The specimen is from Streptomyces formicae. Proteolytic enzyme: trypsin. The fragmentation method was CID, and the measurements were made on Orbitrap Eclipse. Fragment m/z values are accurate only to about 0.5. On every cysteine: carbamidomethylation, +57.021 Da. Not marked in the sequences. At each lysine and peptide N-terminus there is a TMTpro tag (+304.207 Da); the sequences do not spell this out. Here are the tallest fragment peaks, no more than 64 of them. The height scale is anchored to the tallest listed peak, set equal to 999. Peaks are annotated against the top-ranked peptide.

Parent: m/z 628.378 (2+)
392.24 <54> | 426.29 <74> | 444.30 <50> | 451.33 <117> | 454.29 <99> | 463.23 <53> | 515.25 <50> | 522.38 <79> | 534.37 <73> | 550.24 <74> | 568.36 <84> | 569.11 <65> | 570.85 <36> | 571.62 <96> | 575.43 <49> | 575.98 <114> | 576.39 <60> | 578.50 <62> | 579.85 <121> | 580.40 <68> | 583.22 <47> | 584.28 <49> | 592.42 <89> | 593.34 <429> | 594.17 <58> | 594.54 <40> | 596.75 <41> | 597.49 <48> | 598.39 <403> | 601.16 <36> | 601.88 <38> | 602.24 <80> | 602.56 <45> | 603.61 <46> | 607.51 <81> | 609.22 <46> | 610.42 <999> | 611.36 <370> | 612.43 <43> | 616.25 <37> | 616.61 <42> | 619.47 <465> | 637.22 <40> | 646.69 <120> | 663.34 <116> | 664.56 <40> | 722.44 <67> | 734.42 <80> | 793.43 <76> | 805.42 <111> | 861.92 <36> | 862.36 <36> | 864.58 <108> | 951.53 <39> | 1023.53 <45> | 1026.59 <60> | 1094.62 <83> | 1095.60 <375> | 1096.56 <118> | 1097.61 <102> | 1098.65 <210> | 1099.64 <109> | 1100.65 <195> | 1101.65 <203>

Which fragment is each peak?
451.33 = y1, 522.38 = y2, 593.34 = y3, 722.44 = y4, 793.43 = y5, 864.58 = y6, 392.24 = b1, 463.23 = b2, 534.37 = b3, 663.34 = b4, 734.42 = b5, 805.42 = b6, 575.43 = y3-H2O, 576.39 = y3-NH3, 619.47 = p-H2O(2+), 594.17 = y3 13C

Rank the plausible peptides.
SAAEAAK
Match confidence: firm

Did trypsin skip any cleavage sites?
No site was missed.

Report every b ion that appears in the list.
b1, b2, b3, b4, b5 and b6.

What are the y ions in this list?
y1, y2, y3, y4, y5 and y6.